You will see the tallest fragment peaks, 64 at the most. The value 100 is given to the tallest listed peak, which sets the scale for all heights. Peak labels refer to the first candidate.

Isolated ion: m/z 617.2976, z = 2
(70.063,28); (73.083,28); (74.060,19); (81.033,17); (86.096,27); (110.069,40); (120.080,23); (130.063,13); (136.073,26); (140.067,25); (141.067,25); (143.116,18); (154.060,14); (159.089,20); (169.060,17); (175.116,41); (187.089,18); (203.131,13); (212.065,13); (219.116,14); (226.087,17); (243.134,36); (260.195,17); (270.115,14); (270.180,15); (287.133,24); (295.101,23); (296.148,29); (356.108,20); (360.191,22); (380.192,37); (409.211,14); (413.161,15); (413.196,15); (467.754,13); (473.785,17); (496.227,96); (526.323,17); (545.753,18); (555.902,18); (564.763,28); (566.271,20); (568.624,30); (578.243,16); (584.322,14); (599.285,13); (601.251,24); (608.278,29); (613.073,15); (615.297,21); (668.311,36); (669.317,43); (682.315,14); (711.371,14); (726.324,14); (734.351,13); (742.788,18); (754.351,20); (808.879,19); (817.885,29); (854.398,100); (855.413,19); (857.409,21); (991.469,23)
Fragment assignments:
175.116  y(1)
668.311  y(6)
854.398  y(7)
991.469  y(8)
496.227  y(8)^2+
243.134  b(2)
380.192  b(3)
566.271  b(4)
413.196  b(7)^2+
86.096  imm L/I
110.069  imm H
120.080  imm F
159.089  imm W
Candidates:
#1 LEHWGMAFSR | almost certain, 98%
Mods: none; Formula: C56H80N16O14S; Explained intensity: 34%; Cleavages seen: 5 of 9; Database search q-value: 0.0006; Source protein: succinate dehydrogenase (sdhA, I3R8D5); Neutral mass: 1232.581 Da

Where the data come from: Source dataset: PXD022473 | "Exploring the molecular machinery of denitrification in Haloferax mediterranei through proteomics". Biological source: Haloferax mediterranei ATCC 33500. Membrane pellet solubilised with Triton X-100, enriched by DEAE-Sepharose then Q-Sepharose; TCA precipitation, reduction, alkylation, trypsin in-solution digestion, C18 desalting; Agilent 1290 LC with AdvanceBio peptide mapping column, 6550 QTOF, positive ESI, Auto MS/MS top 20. Experimental condition: strain: R-4 (ATCC 33500); material: membrane fraction (detergent micelles); genotype: wild type; treatment: anaerobic with 50 mM nitrate (denitrifying); time: 6 days anaerobic incubation; medium: 20% salt water with 0.5% yeast extract; extract: Triton X-100 solubilised membrane proteins; method: reversed-phase peptide LC, positive ESI QTOF, Auto MS/MS. Digestion enzyme: trypsin. Fragment ions were generated by CID.